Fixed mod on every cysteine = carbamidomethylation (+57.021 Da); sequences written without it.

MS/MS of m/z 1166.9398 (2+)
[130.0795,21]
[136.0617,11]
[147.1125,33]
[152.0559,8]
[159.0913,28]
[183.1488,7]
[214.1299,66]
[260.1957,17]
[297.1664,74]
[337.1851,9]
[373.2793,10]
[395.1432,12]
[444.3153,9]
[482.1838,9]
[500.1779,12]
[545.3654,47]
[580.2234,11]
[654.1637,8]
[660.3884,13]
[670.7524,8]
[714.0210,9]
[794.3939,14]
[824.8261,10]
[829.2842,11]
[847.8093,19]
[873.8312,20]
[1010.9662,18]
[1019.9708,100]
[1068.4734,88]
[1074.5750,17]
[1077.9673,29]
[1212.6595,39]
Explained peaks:
m/z 147.1125: y1 +K
m/z 260.1957: y2 +I
m/z 373.2793: y3 +L
m/z 444.3153: y4 +A
m/z 545.3654: y5 +T
m/z 660.3884: y6 +D
m/z 1074.5750: y9 +IWD
m/z 214.1299: b2 +RG
m/z 395.1432: b3 +T[Phospho]
m/z 580.2234: b5 +GQ
m/z 297.1664: b3-H3PO4
m/z 159.0913: imm(W)
What it could be:
  RGT[Phospho]GQS[Phospho]DDS[Phospho]DIWDDTALIK (0.95)
Chemical formula: C87H140N25O44P3
Backbone bonds with an ion: 10 of 18
From protein: Survival motor neuron protein (SMN1, Q16637)
Residues: 23-41
Observed mass: 2331.865 Da
Residues whose order the peaks leave open: R1-G2, G4-Q5, S6-D10, I11-D13

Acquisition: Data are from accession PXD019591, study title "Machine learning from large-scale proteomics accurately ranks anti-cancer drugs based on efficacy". The biological source of the sample is Homo sapiens. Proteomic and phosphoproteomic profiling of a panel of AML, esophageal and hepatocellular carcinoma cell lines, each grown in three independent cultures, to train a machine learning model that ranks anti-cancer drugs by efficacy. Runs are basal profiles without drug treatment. Recorded for this sample: material: cancer cell line. The peptides come from proteins digested with trypsin. Tandem mass spectra were obtained on Q Exactive Plus.